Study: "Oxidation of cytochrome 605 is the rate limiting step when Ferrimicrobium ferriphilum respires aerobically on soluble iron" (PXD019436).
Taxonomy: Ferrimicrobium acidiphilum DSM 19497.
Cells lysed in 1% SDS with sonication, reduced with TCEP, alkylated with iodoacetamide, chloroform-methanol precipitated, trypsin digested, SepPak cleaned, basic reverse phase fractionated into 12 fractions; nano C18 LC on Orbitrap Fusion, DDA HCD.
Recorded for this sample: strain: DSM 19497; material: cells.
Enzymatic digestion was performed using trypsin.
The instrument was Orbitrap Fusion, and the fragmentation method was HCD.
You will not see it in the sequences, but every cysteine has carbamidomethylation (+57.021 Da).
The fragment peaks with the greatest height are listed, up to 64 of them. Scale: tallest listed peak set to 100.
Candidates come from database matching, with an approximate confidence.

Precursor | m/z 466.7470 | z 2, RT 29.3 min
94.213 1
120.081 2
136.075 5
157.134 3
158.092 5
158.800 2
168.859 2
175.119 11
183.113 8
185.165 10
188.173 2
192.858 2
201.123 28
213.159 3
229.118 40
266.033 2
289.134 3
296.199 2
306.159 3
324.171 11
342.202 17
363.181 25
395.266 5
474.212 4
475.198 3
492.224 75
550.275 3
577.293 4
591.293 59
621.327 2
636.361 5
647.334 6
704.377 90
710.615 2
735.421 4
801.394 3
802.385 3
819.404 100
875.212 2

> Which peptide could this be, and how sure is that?
IDLVEGMR
How sure: 99%
Close rivals: none found

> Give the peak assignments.
158.09 (y1-NH3), 175.12 (y1), 185.17 (internal LV-CO), 201.12 (a2), 213.16 (internal LV), 229.12 (b2), 289.13 (y2-NH3), 306.16 (y2), 342.20 (b3), 363.18 (y3), 474.21 (y4-H2O), 475.20 (y4-NH3), 492.22 (y4), 591.29 (y5), 704.38 (y6), 801.39 (y7-H2O), 819.40 (y7)

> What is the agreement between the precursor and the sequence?
Calculated m/z 466.7471 implies an error of -0.3 ppm.

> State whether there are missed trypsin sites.
No site was missed.

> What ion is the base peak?
The ion y7 gives the peak at m/z 819.404; it corresponds to the last 7 residues (DLVEGMR), charge 1+.